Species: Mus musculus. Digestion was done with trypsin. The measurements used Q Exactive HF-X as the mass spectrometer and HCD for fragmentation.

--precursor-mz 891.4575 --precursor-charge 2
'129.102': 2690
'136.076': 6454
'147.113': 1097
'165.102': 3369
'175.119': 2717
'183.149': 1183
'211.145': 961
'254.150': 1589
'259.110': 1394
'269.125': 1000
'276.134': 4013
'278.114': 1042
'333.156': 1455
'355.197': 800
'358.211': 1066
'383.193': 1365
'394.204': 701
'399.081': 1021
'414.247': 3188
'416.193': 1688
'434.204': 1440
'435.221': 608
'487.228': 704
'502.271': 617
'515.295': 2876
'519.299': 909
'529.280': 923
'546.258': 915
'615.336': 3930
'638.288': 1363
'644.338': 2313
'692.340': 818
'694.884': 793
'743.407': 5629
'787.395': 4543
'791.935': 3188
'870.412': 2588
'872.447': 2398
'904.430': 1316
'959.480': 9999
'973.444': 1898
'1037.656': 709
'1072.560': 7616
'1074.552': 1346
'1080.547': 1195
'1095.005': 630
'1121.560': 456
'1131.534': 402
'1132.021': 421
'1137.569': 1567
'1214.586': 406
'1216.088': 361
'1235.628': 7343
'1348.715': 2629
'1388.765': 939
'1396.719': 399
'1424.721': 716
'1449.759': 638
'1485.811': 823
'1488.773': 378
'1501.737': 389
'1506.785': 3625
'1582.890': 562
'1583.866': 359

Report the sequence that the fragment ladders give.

A neutral mass of 1780.900 Da follows from the precursor at m/z 891.4575 with charge 2+.

In the y series, reading runs from the C-terminus and begins at water plus a proton (19.018):
y1 175.119: +156.101 = R
y? 414.247: +239.128 = residues left unassigned
y? 515.295: +101.048 = T
y? 644.338: +129.043 = E
y? 743.407: +99.069 = V
y? 872.447: +129.040 = E
y? 959.480: +87.033 = S
y? 1072.560: +113.080 = L/I
y? 1235.628: +163.068 = Y
y? 1348.715: +113.087 = L/I
y? 1449.759: +101.044 = T
y? 1506.785: +57.026 = G
Gap from the last y ion to MH+: 275.12 = tentatively F + Q, or K + M(+15.99), order unknown

Starting from a proton (1.007), the b series reads from the N-terminus:
b2 276.134: +275.127 = tentatively F + Q, or K + M(+15.99), order unknown
b3 333.156: +57.022 = G
b4 434.204: +101.048 = T

Partial sequence: [275.127 Da]GTLYLSEVET[239.128 Da]R. Any L could be I.

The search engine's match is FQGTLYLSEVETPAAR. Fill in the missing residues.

275.127: FQ, 275.127 by calculation
239.128: PAA, 239.127 by calculation
Calculated mass 1780.900 Da; observed 1780.900 Da.

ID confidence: 99%
Annotated peaks:
136.076,imm(Y)
175.119,y1
259.110,b2-NH3
276.134,b2
333.156,b3
414.247,y4
416.193,b4-H2O
434.204,b4
435.221,internal GTLY
515.295,y5
529.280,b5-H2O
644.338,y6
692.340,b6-H2O
743.407,y7
872.447,y8
959.480,y9
1072.560,y10
1121.560,b10-NH3
1235.628,y11
1348.715,y12
1449.759,y13
1488.773,y14-H2O
1506.785,y14